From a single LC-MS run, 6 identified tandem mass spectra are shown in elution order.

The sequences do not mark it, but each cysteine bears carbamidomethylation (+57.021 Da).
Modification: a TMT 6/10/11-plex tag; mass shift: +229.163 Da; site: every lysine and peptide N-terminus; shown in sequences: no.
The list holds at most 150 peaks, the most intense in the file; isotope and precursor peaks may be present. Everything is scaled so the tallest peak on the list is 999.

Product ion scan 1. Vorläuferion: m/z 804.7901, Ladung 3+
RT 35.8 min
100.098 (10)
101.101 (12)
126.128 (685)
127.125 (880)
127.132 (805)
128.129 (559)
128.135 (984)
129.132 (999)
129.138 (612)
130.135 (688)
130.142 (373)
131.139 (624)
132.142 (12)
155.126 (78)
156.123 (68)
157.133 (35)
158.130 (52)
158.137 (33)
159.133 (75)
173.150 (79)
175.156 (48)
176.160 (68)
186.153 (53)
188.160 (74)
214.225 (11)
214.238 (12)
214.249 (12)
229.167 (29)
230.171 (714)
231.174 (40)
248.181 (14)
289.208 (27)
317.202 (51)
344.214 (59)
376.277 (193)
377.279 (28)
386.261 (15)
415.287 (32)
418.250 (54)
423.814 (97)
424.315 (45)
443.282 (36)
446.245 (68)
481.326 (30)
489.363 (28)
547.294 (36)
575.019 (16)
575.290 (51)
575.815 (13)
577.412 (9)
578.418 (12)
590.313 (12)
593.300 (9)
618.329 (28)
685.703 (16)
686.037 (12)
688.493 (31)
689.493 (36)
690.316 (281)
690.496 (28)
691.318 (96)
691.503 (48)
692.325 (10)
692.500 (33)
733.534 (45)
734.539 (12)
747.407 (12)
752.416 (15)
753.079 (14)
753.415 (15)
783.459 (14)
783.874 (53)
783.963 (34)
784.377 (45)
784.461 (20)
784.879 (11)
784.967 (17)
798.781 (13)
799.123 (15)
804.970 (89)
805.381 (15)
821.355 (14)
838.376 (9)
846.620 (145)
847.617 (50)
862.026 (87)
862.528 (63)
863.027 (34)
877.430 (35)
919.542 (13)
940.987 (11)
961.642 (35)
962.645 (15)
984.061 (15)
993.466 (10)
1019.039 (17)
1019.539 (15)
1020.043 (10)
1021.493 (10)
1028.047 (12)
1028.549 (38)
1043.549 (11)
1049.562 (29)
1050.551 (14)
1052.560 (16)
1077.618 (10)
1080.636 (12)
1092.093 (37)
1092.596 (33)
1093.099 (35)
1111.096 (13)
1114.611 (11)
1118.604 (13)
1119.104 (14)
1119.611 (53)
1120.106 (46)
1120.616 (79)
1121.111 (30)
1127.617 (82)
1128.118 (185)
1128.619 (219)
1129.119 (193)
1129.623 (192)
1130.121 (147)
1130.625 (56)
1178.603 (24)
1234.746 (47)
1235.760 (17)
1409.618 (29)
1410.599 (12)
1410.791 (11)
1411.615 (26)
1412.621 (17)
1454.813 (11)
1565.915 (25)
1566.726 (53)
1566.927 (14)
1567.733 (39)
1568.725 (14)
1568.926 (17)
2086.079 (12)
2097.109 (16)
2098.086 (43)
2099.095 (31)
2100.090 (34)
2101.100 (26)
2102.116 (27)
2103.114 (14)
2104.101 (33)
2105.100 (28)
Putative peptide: SEEDMKGSEDLKK (0.99)
Modifications: only the fixed ones
Order not shown by the fragments: S8-E9
Ion assignments:
y1+ +K	376.277
y2+ +K	733.534
y3+ +L	846.620
y3++	423.814
y4+ +D	961.642
y4++	481.326
y7+ +GSE	1234.746
y9++ +MK	862.026
y10++ +D	919.542
y11++ +E	984.061
b1+ +S	317.202
b2+ +E	446.245
b3+ +E	575.290
b4+ +D	690.316
b5+ +M	821.355
b6+ +K	1178.603
b7++ +G	618.329
b10+ +SED	1566.726
b10++	783.874
b12++ +LK	1019.039
a1+	289.208
a2+	418.250
a3+	547.294
prec-H2O+++	798.781
whole tag	230.171
tag reporter	126.128
tag reporter	127.125
tag reporter	127.132
tag reporter	128.129
tag reporter	128.135
tag reporter	129.132
tag reporter	129.138
tag reporter	130.135
tag reporter	130.142
tag reporter	131.139
tag reporter M+1	132.142
whole tag M+1	231.174
y1+ M+1	377.279
y3++ M+1	424.315
b4+ M+1	691.318
b4+ M+2	692.325
y2+ M+1	734.539
b10++ M+1	784.377
b10++ M+2	784.879
y3+ M+1	847.617
y9++ M+1	862.528
y9++ M+2	863.027
y4+ M+1	962.645
b12++ M+1	1019.539
b12++ M+2	1020.043
y7+ M+1	1235.760
b10+ M+1	1567.733
b10+ M+2	1568.725

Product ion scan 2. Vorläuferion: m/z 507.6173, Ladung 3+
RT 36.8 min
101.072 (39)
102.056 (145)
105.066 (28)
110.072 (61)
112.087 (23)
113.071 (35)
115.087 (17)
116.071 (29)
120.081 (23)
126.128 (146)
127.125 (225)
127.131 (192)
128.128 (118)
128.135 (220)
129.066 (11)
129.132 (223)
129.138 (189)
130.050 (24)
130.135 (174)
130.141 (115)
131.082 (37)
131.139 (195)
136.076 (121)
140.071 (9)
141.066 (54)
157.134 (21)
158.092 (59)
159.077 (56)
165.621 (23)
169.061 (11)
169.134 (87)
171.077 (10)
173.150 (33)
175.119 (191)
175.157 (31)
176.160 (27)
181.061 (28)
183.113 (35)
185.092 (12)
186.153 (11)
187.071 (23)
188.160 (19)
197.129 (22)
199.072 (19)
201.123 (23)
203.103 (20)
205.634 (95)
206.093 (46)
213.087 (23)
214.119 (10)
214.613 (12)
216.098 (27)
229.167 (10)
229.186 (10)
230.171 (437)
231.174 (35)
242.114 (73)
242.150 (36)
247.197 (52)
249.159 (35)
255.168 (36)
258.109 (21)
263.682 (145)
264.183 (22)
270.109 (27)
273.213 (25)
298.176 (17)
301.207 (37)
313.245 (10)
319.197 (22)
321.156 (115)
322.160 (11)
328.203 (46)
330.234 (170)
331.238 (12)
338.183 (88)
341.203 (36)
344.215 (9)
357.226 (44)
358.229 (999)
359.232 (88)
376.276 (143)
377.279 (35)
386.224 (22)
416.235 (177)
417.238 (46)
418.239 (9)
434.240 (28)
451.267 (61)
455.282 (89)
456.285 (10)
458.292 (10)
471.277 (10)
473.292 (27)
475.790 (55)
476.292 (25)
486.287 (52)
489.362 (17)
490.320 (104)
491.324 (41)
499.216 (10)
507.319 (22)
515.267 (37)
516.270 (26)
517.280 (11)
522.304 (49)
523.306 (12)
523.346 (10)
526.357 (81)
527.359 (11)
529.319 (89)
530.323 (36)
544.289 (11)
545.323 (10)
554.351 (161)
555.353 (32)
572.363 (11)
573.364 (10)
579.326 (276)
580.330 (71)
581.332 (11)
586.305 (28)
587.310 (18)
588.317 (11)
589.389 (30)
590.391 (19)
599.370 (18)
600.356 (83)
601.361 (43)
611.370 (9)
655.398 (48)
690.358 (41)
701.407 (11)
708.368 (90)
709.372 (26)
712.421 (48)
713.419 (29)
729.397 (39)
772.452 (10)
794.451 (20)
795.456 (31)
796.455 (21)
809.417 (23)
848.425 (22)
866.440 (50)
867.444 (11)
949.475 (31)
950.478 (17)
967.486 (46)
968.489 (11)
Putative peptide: QPVTGTEGALYR (0.99)
Modifications: only the fixed ones
Order not shown by the fragments: none
Ion assignments:
y1+ +R	175.119
y2+ +Y	338.183
y3+ +L	451.267
y4+ +A	522.304
y5+ +G	579.326
y6+ +E	708.368
y7+ +T	809.417
y8+ +G	866.440
y9+ +T	967.486
b1+ +Q	358.229
b2+ +P	455.282
b3+ +V	554.351
b4+ +T	655.398
b5+ +G	712.421
y1-NH3+	158.092
y2-NH3+	321.156
y3-NH3+	434.240
y6-H2O+	690.358
y8-H2O+	848.425
y9-H2O+	949.475
b6-H2O+	795.456
a1+	330.234
a3+	526.357
internal-GA	129.066
internal-TG-CO	131.082
internal-TG-H2O	141.066
internal-TG	159.077
internal-EG-H2O	169.061
internal-PV-CO	169.134
internal-VT-H2O	183.113
internal-EG	187.071
internal-PV	197.129
internal-VT	201.123
internal-GAL	242.150
internal-EGA	258.109
internal-PVT	298.176
immonium Q	101.072
immonium E	102.056
immonium R-NH3	112.087
immonium Y	136.076
whole tag	230.171
tag reporter	126.128
tag reporter	127.125
tag reporter	127.131
tag reporter	128.128
tag reporter	128.135
tag reporter	129.132
tag reporter	129.138
tag reporter	130.135
tag reporter	130.141
tag reporter	131.139
whole tag M+1	231.174
y2-NH3+ M+1	322.160
a1+ M+1	331.238
b1+ M+1	359.232
b2+ M+1	456.285
y4+ M+1	523.306
a3+ M+1	527.359
b3+ M+1	555.353
y5+ M+1	580.330
y5+ M+2	581.332
y6+ M+1	709.372
b5+ M+1	713.419
b6-H2O+ M+1	796.455
y8+ M+1	867.444
y9-H2O+ M+1	950.478
y9+ M+1	968.489

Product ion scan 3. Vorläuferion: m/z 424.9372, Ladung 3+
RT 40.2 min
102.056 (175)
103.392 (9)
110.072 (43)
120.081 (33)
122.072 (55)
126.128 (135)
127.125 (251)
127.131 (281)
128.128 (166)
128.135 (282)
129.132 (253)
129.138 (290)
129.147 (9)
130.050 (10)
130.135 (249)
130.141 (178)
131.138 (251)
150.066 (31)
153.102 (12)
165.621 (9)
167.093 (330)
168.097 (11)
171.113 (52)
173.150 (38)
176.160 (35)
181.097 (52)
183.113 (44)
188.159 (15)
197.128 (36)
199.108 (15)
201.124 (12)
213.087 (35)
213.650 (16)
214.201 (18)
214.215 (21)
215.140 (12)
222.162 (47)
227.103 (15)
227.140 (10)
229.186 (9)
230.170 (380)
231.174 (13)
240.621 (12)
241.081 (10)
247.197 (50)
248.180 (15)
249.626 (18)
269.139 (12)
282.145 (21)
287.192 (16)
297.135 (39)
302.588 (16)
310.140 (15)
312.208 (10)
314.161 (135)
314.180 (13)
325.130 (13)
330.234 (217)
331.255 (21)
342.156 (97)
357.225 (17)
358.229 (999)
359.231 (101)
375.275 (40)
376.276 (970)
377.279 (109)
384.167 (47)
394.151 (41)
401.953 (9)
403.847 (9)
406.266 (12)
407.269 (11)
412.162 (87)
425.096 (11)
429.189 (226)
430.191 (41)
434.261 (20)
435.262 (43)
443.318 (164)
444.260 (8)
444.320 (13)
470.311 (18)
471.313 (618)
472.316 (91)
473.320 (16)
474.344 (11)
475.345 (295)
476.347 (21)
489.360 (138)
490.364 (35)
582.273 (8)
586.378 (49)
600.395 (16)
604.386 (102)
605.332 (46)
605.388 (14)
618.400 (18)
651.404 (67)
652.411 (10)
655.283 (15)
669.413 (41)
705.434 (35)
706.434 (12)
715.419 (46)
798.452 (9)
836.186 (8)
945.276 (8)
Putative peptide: QIPTEVK (0.99)
Modifications: only the fixed ones
Order not shown by the fragments: none
Ion assignments:
y1+ +K	376.276
y2+ +V	475.345
y3+ +E	604.386
y4+ +T	705.434
b1+ +Q	358.229
b2+ +I	471.313
b4+ +PT	669.413
b5+ +E	798.452
y3-H2O+	586.378
b4-H2O+	651.404
a1+	330.234
a2+	443.318
internal-PT-CO	171.113
internal-PT-H2O	181.097
internal-PT	199.108
immonium E	102.056
whole tag	230.170
tag reporter	126.128
tag reporter	127.125
tag reporter	127.131
tag reporter	128.128
tag reporter	128.135
tag reporter	129.132
tag reporter	129.138
tag reporter	130.135
tag reporter	130.141
tag reporter	131.138
whole tag M+1	231.174
b1+ M+1	359.231
y1+ M+1	377.279
a2+ M+1	444.320
b2+ M+1	472.316
b2+ M+2	473.320
y2+ M+1	476.347
y3+ M+1	605.388
b4-H2O+ M+1	652.411
y4+ M+1	706.434

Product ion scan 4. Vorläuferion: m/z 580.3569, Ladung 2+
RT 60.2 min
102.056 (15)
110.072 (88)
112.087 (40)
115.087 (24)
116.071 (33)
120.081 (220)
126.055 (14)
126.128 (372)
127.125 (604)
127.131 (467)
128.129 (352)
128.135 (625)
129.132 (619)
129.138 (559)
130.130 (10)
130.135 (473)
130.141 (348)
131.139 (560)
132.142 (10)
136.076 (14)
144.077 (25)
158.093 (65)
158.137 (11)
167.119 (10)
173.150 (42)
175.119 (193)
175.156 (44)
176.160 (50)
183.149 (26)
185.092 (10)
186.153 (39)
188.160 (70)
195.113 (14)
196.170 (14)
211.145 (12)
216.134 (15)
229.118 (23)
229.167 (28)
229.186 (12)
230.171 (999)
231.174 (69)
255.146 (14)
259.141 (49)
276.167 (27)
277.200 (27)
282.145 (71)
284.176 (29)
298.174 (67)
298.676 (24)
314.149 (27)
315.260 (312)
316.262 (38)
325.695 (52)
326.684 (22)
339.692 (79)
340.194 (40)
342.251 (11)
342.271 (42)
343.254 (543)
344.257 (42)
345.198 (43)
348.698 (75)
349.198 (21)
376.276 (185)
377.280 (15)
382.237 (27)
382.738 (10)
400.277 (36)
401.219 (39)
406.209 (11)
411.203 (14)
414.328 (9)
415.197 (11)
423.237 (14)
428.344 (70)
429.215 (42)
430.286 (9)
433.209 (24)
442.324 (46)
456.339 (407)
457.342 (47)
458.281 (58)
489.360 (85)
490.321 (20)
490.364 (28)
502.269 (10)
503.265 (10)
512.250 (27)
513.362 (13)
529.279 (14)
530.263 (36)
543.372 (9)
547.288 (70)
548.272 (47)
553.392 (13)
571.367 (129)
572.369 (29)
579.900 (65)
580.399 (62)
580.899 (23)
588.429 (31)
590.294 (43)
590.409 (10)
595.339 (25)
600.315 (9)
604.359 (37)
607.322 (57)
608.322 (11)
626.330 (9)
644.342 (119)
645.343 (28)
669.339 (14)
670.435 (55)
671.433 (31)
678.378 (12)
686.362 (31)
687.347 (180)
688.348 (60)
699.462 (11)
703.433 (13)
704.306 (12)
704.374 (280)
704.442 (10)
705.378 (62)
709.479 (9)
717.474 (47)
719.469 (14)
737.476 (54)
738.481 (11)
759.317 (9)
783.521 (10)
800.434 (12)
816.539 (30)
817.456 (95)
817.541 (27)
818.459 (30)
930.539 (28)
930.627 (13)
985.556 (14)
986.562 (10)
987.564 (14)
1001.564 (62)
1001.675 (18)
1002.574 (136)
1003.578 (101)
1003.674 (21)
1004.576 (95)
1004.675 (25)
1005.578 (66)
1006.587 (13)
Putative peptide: IIPPSFTR (0.99)
Modifications: only the fixed ones
Order not shown by the fragments: P4-S5
Ion assignments:
y1+ +R	175.119
y2+ +T	276.167
y3+ +F	423.237
y5+ +PS	607.322
y6+ +P	704.374
y7+ +I	817.456
b1+ +I	343.254
b2+ +I	456.339
b3+ +P	553.392
b5+ +PS	737.476
y1-NH3+	158.093
y2-NH3+	259.141
y3-NH3+	406.209
y5-NH3+	590.294
y6-H2O+	686.362
y6-NH3+	687.347
y7-NH3+	800.434
b5-H2O+	719.469
a1+	315.260
a2+	428.344
a5+	709.479
internal-PP-CO	167.119
internal-IP-CO	183.149
internal-PS	185.092
internal-PP	195.113
internal-IP	211.145
internal-PPS	282.145
internal-PPSF	429.215
internal-PSFT	433.209
internal-PPSFT	530.263
immonium R-NH3	112.087
immonium F	120.081
whole tag	230.171
tag reporter	126.128
tag reporter	127.125
tag reporter	127.131
tag reporter	128.129
tag reporter	128.135
tag reporter	129.132
tag reporter	129.138
tag reporter	130.130
tag reporter	130.135
tag reporter	130.141
tag reporter	131.139
tag reporter M+1	132.142
whole tag M+1	231.174
a1+ M+1	316.262
b1+ M+1	344.257
b2+ M+1	457.342
y5+ M+1	608.322
y6-NH3+ M+1	688.348
y6+ M+1	705.378
b5+ M+1	738.481
y7+ M+1	818.459

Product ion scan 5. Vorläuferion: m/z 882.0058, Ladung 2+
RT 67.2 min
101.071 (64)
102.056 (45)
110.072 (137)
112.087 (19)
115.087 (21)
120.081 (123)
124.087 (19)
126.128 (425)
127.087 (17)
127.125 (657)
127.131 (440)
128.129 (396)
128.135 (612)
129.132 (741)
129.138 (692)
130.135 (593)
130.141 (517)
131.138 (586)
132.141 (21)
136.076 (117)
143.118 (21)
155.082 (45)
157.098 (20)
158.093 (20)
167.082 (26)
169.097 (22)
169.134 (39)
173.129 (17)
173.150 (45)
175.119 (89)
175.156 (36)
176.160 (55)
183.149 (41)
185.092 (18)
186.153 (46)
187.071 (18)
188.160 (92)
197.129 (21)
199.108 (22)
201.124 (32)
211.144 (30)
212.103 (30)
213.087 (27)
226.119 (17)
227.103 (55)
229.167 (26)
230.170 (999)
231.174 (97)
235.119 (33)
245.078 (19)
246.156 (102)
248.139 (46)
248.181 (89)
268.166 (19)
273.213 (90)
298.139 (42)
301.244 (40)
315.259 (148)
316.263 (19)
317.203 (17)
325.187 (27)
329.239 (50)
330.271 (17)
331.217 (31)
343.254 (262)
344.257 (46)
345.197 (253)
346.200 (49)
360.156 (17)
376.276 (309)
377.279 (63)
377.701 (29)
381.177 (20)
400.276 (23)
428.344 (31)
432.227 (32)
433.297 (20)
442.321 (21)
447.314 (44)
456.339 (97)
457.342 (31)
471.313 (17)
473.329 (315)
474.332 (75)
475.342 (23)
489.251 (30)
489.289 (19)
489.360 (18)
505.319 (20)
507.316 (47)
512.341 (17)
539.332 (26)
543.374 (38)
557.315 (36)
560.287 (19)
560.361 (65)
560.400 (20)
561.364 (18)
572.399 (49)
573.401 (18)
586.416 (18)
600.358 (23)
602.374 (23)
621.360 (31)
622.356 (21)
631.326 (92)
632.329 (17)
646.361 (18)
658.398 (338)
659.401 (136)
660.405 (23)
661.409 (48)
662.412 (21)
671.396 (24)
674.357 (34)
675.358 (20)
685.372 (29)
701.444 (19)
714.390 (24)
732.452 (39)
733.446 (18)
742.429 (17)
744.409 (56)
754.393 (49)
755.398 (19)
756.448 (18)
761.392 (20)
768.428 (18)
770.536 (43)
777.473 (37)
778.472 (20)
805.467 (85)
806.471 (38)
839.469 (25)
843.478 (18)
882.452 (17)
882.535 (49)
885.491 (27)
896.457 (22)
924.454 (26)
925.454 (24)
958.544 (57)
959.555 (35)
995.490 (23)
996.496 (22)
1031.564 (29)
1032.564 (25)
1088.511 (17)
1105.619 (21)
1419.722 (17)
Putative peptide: LISDFPEATSPK (0.99)
Modifications: only the fixed ones
Order not shown by the fragments: P6-E7
Ion assignments:
y1+ +K	376.276
y2+ +P	473.329
y3+ +S	560.361
y4+ +T	661.409
y5+ +A	732.452
y7+ +PE	958.544
y8+ +F	1105.619
b1+ +L	343.254
b2+ +I	456.339
b3+ +S	543.374
b4+ +D	658.398
b5+ +F	805.467
b7+ +PE	1031.564
y6-H2O+	843.478
a1+	315.259
a2+	428.344
a5+	777.473
internal-PEA	298.139
internal-DFP	360.156
immonium E	102.056
immonium F	120.081
whole tag	230.170
tag reporter	126.128
tag reporter	127.125
tag reporter	127.131
tag reporter	128.129
tag reporter	128.135
tag reporter	129.132
tag reporter	129.138
tag reporter	130.135
tag reporter	130.141
tag reporter	131.138
tag reporter M+1	132.141
whole tag M+1	231.174
a1+ M+1	316.263
b1+ M+1	344.257
y1+ M+1	377.279
b2+ M+1	457.342
y2+ M+1	474.332
y3+ M+1	561.364
b4+ M+1	659.401
b4+ M+2	660.405
y4+ M+1	662.412
a5+ M+1	778.472
b5+ M+1	806.471
y7+ M+1	959.555
b7+ M+1	1032.564
Likely also present: VLAENEIGIGEPCETTEPVK/3 at m/z 881.81, with b2+ 442.321, y2+ 475.342, y3+ 572.399, y4+ 701.444, b5+ 756.448, b6+ 885.491

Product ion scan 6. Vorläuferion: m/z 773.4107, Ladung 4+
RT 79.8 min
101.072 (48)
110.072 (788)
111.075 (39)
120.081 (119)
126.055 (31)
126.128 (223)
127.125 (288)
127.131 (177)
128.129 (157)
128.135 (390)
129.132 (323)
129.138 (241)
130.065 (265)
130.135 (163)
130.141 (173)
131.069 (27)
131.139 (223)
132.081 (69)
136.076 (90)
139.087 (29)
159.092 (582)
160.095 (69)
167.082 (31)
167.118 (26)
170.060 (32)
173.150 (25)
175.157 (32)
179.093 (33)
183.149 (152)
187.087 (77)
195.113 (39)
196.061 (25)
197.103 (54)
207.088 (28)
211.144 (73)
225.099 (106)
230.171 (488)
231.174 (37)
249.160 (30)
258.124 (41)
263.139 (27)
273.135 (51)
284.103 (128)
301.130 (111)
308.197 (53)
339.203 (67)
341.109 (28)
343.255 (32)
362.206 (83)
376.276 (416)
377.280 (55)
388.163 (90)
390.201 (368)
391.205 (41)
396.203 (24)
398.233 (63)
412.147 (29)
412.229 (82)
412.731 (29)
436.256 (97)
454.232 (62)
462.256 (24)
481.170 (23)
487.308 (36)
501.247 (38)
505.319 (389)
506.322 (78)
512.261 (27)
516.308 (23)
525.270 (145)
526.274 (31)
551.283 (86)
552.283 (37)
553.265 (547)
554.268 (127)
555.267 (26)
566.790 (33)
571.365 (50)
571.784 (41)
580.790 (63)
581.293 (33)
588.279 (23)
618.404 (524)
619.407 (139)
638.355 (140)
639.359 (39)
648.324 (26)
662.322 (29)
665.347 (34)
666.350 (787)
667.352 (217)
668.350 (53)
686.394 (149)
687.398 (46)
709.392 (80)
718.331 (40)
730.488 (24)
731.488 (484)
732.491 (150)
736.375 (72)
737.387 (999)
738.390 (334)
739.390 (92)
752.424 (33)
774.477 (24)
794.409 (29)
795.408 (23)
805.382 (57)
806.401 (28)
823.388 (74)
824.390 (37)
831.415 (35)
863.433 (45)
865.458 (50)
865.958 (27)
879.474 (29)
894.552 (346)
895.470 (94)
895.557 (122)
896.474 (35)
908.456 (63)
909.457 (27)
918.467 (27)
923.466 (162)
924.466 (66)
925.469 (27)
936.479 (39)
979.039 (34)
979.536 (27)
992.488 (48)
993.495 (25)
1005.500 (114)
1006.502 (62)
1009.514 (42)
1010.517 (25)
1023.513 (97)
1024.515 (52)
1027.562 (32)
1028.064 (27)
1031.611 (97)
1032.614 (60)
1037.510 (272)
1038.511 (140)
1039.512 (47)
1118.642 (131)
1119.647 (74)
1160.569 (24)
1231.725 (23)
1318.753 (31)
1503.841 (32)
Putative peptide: CYLAWNPPLQDGGASISHYIIEK (0.99)
Modifications: only the fixed ones
Order not shown by the fragments: P8-D11, G12-A14
Ion assignments:
y1+ +K	376.276
y2+ +E	505.319
y3+ +I	618.404
y4+ +I	731.488
y5+ +Y	894.552
y6+ +H	1031.611
y6++	516.308
y7+ +S	1118.642
y8+ +I	1231.725
y9+ +S	1318.753
y12+ +GGA	1503.841
y12++	752.424
y16++	979.039
y17++ +P	1027.562
b1+ +C	390.201
b2+ +Y	553.265
b3+ +L	666.350
b4+ +A	737.387
b5+ +W	923.466
b6+ +N	1037.510
y2-H2O+	487.308
y10-H2O++	686.394
y14-NH3++	865.458
a1+	362.206
a2+	525.270
a3+	638.355
a4+	709.392
a5+	895.470
a6+	1009.514
internal-PP-CO	167.118
internal-PL-CO	183.149
internal-PP	195.113
internal-SH-CO	197.103
internal-SH-H2O	207.088
internal-PL	211.144
internal-SH	225.099
internal-AW	258.124
internal-WN-CO	273.135
internal-WN	301.130
internal-PPL	308.197
internal-PLQ	339.203
internal-SHY	388.163
internal-PPLQ	436.256
internal-PLQD	454.232
internal-ISHY	501.247
internal-PPLQD	551.283
immonium Q	101.072
immonium H	110.072
immonium Y	136.076
immonium W	159.092
whole tag	230.171
tag reporter	126.128
tag reporter	127.125
tag reporter	127.131
tag reporter	128.129
tag reporter	128.135
tag reporter	129.132
tag reporter	129.138
tag reporter	130.135
tag reporter	130.141
tag reporter	131.139
immonium H M+1	111.075
immonium W M+1	160.095
whole tag M+1	231.174
y1+ M+1	377.280
b1+ M+1	391.205
y2+ M+1	506.322
a2+ M+1	526.274
internal-PPLQD M+1	552.283
b2+ M+1	554.268
b2+ M+2	555.267
y3+ M+1	619.407
a3+ M+1	639.359
b3+ M+1	667.352
b3+ M+2	668.350
y4+ M+1	732.491
b4+ M+1	738.390
b4+ M+2	739.390
y14-NH3++ M+1	865.958
y5+ M+1	895.557
a5+ M+1	896.474
b5+ M+1	924.466
b5+ M+2	925.469
y16++ M+1	979.536
a6+ M+1	1010.517
y17++ M+1	1028.064
y6+ M+1	1032.614
b6+ M+1	1038.511
b6+ M+2	1039.512
y7+ M+1	1119.647

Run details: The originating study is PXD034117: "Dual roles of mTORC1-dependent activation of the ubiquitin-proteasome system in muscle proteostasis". Material from Mus musculus was analysed. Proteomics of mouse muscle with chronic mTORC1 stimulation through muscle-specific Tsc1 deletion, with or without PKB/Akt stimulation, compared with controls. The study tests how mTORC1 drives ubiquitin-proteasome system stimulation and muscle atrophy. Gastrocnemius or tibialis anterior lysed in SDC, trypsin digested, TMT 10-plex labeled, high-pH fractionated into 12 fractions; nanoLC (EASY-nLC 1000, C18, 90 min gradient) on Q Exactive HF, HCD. The sample: material: skeletal muscle. The enzyme used for digestion was trypsin. The experiment used Q Exactive HF as its mass spectrometer.